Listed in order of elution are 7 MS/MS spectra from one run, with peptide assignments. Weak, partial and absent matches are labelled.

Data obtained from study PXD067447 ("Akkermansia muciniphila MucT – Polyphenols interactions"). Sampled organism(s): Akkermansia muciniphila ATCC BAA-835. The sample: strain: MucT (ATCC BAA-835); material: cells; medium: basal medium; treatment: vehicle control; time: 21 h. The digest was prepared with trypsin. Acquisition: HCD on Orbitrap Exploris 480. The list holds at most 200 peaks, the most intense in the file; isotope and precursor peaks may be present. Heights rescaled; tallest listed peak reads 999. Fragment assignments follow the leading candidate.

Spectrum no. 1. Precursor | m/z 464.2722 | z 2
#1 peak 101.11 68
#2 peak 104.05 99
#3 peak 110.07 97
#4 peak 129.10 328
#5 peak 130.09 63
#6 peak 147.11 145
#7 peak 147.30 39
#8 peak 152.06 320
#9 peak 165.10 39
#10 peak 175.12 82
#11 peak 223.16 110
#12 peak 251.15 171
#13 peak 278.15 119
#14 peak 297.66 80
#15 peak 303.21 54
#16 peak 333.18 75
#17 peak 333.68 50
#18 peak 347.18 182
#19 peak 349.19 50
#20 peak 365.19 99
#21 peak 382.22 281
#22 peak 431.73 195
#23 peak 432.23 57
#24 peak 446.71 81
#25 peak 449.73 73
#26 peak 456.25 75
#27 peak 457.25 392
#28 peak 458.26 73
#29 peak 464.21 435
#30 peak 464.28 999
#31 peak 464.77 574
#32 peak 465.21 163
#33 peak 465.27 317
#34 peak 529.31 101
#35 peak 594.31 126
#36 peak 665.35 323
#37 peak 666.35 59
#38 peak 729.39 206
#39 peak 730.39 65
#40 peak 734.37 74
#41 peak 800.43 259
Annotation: no ion series assigned
ID: not identified

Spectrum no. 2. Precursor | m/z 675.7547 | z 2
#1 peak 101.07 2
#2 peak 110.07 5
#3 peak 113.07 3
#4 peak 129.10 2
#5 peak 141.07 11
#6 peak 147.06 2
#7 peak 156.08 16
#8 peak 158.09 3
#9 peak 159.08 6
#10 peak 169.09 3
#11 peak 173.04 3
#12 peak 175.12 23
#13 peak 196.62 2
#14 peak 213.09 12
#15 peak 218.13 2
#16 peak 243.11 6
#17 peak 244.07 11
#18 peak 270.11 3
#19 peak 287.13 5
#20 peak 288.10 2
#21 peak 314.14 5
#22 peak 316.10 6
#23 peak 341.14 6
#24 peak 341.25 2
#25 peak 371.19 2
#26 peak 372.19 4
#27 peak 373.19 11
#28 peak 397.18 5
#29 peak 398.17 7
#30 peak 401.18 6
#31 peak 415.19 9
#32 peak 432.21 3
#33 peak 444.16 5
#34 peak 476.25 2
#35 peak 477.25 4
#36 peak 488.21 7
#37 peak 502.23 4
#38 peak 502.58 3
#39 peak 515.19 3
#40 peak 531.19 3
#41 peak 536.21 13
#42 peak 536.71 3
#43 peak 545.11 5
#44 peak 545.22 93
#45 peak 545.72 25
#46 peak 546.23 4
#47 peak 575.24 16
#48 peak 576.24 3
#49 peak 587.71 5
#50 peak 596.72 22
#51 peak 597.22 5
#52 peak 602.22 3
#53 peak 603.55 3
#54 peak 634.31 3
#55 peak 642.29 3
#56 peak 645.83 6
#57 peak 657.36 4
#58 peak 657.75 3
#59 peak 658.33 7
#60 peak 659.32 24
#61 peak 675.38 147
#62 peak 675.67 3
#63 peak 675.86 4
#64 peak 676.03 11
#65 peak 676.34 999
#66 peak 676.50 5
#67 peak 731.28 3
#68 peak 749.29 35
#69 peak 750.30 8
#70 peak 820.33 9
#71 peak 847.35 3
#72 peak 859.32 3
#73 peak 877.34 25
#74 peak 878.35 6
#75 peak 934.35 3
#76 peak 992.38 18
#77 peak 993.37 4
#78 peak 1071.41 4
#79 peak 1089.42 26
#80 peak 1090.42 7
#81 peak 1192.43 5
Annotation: no ion series assigned
ID: no peptide assigned

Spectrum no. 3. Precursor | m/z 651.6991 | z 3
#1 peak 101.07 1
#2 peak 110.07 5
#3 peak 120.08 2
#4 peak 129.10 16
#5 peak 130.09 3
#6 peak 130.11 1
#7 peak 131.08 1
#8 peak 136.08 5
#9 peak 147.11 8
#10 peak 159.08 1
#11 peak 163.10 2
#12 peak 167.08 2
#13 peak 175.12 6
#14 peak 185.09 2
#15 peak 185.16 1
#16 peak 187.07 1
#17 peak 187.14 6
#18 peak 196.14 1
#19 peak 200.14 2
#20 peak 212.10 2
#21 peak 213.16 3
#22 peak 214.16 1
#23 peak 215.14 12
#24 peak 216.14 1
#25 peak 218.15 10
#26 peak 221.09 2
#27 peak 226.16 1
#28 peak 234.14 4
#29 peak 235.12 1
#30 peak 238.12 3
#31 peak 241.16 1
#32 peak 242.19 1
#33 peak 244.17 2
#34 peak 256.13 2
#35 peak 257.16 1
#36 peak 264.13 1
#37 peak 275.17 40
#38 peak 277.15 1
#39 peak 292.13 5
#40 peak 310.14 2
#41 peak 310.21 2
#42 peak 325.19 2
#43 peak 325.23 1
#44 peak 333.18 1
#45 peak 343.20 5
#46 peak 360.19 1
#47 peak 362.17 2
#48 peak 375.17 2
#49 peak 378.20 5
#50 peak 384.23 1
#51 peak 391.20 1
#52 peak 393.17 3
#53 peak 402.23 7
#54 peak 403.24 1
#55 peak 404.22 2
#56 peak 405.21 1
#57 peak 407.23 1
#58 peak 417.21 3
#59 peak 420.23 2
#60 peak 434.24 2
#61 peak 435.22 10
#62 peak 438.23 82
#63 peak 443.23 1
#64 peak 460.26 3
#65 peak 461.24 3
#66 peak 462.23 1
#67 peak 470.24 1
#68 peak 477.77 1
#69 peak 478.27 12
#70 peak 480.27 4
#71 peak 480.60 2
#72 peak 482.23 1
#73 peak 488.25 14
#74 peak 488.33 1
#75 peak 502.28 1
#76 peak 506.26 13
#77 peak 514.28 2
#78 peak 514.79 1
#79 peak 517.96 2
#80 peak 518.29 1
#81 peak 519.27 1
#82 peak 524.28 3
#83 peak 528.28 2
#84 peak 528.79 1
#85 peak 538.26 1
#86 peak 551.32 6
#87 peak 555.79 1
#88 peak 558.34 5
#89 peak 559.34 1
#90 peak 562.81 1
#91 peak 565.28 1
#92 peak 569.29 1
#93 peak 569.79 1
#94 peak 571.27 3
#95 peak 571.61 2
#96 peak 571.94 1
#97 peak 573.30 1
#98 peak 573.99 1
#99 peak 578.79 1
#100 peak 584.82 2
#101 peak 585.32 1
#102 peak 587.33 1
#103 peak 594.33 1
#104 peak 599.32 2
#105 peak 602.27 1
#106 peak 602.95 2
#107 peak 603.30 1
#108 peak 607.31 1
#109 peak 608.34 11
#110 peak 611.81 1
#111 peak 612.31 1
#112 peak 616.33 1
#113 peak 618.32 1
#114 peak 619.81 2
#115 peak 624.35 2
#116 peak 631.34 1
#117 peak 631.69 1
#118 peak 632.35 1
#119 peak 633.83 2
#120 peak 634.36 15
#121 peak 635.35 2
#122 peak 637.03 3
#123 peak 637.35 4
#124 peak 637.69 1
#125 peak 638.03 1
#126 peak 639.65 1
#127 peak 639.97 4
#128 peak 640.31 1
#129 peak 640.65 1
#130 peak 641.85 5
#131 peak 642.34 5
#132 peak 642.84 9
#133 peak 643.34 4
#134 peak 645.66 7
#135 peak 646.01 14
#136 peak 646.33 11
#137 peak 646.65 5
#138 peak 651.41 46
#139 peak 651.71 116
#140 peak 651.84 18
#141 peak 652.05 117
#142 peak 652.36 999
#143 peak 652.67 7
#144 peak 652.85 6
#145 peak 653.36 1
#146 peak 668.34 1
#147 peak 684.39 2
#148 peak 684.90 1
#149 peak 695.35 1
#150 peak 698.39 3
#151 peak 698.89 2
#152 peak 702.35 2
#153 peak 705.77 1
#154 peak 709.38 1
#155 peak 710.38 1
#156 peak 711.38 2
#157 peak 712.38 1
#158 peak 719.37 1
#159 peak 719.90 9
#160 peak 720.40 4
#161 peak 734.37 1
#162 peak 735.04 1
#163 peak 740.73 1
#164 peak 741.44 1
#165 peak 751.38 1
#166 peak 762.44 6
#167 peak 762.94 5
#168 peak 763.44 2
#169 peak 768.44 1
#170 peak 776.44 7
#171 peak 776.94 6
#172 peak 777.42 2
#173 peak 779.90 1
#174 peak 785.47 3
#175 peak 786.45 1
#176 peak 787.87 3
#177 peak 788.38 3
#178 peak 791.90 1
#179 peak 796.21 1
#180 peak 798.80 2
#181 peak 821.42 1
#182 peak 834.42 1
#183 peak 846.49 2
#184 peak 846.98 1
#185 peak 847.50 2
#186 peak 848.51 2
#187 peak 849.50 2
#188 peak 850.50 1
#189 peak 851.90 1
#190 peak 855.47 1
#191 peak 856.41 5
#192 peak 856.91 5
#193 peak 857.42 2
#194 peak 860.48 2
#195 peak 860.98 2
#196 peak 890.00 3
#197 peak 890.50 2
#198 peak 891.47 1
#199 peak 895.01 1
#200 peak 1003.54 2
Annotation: no ion series assigned
ID: unassigned

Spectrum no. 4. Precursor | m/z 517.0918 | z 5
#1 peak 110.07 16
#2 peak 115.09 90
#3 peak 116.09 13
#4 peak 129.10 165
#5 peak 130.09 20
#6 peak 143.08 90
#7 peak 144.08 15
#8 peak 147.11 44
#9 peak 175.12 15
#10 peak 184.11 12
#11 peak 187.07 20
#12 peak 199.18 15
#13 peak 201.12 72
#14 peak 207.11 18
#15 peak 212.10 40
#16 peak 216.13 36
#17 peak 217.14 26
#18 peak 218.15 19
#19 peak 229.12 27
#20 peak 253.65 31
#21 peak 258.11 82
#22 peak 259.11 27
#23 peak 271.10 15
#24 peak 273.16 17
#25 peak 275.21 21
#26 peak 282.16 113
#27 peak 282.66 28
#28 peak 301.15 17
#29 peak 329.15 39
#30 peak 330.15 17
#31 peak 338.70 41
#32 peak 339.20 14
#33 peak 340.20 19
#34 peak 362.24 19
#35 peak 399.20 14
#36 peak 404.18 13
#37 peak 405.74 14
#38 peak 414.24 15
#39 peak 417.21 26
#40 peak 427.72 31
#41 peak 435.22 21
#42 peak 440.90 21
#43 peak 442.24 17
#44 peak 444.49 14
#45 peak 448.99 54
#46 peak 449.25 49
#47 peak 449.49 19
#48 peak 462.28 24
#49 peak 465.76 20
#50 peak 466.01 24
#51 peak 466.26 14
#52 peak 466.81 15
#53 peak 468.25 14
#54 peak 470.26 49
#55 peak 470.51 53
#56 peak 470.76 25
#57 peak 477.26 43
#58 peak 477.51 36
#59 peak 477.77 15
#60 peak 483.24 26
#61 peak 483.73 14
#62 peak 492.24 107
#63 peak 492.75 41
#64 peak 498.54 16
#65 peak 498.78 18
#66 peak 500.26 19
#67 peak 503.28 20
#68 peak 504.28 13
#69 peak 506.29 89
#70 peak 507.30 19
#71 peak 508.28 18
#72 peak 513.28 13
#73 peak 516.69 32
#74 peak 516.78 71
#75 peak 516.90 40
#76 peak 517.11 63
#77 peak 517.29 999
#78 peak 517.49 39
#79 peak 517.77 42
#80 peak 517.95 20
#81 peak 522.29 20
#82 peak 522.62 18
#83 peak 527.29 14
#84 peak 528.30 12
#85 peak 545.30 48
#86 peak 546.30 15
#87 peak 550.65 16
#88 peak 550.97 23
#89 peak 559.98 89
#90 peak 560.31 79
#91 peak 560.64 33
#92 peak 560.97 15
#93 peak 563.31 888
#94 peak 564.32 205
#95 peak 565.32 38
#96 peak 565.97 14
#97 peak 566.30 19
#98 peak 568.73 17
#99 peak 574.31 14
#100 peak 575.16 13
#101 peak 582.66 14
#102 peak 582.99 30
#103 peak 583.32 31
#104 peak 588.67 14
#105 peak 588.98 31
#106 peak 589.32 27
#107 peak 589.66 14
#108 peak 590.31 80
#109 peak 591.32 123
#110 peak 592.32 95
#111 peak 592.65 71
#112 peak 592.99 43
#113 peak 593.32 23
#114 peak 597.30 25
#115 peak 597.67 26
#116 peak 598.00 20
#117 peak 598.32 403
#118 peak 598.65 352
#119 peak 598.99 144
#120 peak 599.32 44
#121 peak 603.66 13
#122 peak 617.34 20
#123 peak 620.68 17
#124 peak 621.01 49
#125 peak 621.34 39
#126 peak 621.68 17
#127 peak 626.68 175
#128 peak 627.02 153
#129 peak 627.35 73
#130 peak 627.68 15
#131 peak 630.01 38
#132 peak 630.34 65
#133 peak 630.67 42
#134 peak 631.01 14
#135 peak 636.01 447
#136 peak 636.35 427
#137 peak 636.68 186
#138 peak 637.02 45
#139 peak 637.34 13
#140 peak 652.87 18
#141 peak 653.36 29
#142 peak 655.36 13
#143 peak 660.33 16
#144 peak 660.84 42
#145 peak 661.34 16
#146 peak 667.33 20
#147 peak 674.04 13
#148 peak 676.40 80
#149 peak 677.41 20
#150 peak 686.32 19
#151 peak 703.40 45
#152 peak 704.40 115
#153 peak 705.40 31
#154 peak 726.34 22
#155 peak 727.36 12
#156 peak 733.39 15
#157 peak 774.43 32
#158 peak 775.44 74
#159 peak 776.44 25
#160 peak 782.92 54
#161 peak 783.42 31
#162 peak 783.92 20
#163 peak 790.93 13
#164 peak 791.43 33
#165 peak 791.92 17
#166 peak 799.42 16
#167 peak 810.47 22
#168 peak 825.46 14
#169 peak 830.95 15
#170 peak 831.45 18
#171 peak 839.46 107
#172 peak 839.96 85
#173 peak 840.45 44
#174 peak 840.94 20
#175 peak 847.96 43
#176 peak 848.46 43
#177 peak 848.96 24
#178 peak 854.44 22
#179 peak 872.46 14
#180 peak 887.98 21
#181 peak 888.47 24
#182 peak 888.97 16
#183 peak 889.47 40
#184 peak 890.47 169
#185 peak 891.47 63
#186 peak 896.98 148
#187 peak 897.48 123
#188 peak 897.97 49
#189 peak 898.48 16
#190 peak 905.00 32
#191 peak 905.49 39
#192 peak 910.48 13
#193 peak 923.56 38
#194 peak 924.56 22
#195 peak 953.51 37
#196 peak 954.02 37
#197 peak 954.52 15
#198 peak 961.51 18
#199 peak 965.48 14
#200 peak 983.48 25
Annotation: no ion series assigned
ID: none found

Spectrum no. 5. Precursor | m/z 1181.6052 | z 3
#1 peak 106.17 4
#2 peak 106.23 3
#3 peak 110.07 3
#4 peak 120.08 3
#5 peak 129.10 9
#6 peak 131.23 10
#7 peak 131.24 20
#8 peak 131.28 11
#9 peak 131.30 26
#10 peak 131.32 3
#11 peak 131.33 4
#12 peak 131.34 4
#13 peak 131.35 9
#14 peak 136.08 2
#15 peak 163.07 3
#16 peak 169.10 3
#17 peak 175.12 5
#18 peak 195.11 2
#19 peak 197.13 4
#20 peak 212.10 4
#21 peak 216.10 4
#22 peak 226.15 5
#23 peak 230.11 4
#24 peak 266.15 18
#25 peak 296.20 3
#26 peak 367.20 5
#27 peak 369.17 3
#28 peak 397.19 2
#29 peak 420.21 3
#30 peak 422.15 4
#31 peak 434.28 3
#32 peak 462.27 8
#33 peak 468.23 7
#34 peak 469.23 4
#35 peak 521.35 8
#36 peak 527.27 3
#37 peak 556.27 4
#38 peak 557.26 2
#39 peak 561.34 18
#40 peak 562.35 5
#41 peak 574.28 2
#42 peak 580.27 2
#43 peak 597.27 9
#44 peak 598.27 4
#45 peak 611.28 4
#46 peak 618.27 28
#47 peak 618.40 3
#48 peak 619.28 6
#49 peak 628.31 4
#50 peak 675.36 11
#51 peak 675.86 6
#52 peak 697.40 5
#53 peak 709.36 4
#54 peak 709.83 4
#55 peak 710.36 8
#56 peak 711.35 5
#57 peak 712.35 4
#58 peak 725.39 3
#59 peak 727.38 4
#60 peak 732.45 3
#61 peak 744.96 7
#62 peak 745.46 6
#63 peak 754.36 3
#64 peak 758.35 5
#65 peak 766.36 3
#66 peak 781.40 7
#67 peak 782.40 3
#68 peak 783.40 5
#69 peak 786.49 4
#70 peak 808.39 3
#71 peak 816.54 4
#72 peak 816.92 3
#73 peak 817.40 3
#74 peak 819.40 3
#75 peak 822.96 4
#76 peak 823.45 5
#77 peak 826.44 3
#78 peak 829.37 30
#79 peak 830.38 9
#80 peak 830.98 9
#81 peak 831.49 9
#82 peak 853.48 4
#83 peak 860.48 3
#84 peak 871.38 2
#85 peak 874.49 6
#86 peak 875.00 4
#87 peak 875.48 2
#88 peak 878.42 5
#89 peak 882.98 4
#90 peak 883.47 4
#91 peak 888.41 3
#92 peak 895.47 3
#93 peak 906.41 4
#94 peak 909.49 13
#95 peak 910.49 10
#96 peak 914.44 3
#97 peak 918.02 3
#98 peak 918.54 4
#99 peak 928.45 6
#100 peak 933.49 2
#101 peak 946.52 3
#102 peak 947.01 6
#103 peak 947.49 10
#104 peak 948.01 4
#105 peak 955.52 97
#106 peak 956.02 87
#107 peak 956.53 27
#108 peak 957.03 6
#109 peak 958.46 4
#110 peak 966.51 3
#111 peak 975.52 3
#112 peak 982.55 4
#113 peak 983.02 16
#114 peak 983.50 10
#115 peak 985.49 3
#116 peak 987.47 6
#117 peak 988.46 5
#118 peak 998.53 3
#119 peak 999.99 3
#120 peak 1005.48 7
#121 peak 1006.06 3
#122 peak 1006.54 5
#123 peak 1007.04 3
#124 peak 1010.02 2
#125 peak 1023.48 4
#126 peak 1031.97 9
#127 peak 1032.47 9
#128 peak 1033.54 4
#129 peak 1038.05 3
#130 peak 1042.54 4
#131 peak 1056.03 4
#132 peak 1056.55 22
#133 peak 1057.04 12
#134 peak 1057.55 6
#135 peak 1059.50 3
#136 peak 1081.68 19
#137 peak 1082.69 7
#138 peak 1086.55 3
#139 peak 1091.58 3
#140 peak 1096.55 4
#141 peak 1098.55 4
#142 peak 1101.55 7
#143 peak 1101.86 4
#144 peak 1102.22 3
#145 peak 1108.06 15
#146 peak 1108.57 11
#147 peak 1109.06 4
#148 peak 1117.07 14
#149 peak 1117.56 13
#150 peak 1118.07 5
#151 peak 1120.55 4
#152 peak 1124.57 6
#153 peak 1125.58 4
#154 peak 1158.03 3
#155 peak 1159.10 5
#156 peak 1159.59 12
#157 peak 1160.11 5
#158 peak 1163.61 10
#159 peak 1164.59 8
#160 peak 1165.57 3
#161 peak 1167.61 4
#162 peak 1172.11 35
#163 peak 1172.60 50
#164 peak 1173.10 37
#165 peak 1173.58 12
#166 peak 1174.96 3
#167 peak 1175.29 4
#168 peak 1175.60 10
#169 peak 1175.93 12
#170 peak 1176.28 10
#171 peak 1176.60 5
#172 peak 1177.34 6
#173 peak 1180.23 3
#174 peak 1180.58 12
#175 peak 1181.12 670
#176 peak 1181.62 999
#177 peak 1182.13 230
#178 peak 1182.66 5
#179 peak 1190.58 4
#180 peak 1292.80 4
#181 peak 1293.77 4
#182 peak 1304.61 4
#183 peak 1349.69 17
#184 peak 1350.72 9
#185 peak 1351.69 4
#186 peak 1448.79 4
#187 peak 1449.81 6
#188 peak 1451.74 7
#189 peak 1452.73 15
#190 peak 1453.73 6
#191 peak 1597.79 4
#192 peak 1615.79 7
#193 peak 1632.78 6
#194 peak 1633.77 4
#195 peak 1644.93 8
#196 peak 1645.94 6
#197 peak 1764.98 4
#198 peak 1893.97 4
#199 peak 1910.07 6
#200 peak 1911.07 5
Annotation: no ion series assigned
ID: unassigned

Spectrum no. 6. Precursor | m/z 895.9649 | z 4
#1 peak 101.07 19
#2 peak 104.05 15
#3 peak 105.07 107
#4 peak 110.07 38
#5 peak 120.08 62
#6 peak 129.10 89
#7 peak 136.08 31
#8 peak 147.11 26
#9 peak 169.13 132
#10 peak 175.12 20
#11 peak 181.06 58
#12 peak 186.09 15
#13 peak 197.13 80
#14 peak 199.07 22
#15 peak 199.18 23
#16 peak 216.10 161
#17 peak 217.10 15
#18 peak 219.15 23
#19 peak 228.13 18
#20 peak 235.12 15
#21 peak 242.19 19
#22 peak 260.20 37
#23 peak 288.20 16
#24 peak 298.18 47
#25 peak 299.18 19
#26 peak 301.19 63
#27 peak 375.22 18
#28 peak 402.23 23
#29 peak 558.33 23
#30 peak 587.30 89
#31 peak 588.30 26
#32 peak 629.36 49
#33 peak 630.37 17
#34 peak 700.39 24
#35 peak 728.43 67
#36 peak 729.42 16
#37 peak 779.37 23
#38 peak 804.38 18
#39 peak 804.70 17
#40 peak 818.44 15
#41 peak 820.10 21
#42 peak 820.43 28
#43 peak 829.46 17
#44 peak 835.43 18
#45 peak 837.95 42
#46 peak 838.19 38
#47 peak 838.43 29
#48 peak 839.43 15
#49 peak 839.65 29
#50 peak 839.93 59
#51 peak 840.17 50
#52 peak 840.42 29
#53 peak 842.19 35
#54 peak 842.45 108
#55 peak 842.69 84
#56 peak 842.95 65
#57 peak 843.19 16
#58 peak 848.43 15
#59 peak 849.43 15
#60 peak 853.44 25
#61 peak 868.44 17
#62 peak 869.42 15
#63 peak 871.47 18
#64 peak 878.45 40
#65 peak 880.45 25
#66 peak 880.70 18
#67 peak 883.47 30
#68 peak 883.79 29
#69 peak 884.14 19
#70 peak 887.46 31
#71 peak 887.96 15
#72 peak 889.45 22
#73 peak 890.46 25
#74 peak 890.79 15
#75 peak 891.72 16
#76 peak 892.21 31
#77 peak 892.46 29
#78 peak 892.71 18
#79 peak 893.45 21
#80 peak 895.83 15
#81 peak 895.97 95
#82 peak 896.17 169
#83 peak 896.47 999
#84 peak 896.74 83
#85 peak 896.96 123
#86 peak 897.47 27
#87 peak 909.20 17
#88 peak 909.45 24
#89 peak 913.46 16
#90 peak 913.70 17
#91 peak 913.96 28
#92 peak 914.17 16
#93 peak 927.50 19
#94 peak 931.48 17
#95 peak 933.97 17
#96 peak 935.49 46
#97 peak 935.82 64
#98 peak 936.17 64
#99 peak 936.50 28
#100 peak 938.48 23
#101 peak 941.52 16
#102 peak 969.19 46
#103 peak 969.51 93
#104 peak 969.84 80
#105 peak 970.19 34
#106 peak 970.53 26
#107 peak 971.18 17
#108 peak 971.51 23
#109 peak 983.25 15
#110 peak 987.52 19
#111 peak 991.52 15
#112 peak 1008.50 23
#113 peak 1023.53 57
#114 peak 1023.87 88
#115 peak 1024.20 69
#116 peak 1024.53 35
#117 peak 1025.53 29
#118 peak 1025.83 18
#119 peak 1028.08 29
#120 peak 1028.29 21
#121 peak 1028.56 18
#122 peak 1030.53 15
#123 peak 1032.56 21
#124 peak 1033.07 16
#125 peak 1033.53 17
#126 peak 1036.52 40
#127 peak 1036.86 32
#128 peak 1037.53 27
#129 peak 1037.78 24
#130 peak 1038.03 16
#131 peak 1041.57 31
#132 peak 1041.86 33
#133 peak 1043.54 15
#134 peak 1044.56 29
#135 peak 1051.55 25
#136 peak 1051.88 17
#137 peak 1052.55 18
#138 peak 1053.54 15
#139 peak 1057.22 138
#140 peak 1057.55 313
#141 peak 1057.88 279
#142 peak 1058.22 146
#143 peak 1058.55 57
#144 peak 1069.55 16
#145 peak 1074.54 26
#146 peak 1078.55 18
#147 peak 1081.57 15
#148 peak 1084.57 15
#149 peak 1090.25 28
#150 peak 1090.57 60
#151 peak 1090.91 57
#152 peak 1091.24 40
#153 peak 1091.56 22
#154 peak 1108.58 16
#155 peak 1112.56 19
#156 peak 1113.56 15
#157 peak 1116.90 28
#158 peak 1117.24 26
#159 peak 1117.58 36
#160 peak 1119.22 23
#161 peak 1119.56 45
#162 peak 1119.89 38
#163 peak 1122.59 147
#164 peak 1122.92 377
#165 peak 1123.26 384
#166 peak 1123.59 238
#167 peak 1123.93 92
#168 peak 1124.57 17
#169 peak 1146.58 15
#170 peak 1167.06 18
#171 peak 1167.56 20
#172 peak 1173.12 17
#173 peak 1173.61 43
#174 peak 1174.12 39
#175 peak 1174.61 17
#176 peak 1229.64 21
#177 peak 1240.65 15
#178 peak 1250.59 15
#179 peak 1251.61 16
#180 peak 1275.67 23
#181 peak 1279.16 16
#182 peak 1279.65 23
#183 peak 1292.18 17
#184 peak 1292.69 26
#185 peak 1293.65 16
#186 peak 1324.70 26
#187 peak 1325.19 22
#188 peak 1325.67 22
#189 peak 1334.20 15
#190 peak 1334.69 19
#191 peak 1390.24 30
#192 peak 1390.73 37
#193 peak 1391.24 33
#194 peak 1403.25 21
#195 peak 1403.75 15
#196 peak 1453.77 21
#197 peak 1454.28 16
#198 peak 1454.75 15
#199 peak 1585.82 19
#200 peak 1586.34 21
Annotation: 147.11 (y1+ +K), 260.20 (y2+ +L), 375.22 (y3+ +D), 587.30 (y5+ +PD), 700.39 (y6+ +L), 1023.53 (y8+ +WH), 1324.70 (y24++), 883.47 (y24+++), 935.49 (y26+++ +GV), 969.19 (y27+++ +T), 1057.22 (y29+++ +TY), 1090.25 (y30+++ +V), 1122.59 (y31+++ +P), 842.19 (y31++++), 216.10 (b2+ +SQ), 1032.56 (b10+), 853.44 (b25+++), 1069.55 (b30+++), 129.10 (y1-H2O+), 242.19 (y2-H2O+), 1081.57 (y19-NH3++), 199.07 (b2-NH3+), 913.46 (b18-H2O++), 913.96 (b18-NH3++), 891.72 (parent-NH3++++), 895.97 (parent++++), 228.13 (internal-GIG), 298.18 (internal-PVT), 101.07 (imm Q), 104.05 (imm M), 110.07 (imm H), 136.08 (imm Y), 217.10 (b2+ M+1), 588.30 (y5+ M+1), 842.45 (y31++++ M+1), 842.69 (y31++++ M+2), 842.95 (y31++++ M+3), 935.82 (y26+++ M+1), 969.51 (y27+++ M+1), 1024.53 (y8+ M+1), 1025.53 (y8+ M+2), 1057.55 (y29+++ M+1), 1057.88 (y29+++ M+2), 1058.22 (y29+++ M+3), 1090.57 (y30+++ M+1), 1090.91 (y30+++ M+2), 1091.24 (y30+++ M+3), 1122.92 (y31+++ M+1), 1123.26 (y31+++ M+2), 1123.59 (y31+++ M+3)
ID: SQPVTYTGVVAMAPDRGIGYRGALPWHLPDDLK
Conf.: probable, 90%
Alternatives: none found
Modified residues: none; Monoisotopic mass: 3579.8297 Da; Precursor error: +0.2 ppm; Share of listed intensity explained: 42%; Cleavages seen: 13 of 32; Source protein: Dihydrofolate reductase (Amuc_2031, B2UP70)

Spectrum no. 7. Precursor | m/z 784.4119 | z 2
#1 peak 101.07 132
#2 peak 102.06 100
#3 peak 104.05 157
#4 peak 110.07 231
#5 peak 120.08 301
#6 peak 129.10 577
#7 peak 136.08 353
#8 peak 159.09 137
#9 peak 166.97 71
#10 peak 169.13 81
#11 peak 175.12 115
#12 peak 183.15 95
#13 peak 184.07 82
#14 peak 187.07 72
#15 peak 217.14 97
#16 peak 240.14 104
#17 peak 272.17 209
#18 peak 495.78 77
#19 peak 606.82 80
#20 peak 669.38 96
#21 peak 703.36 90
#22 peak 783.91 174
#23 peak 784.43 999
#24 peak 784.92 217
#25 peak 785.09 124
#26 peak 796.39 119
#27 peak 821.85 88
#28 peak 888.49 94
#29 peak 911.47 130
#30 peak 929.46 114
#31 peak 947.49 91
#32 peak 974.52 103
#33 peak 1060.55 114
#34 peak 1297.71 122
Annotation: no ion series assigned
ID: no confident match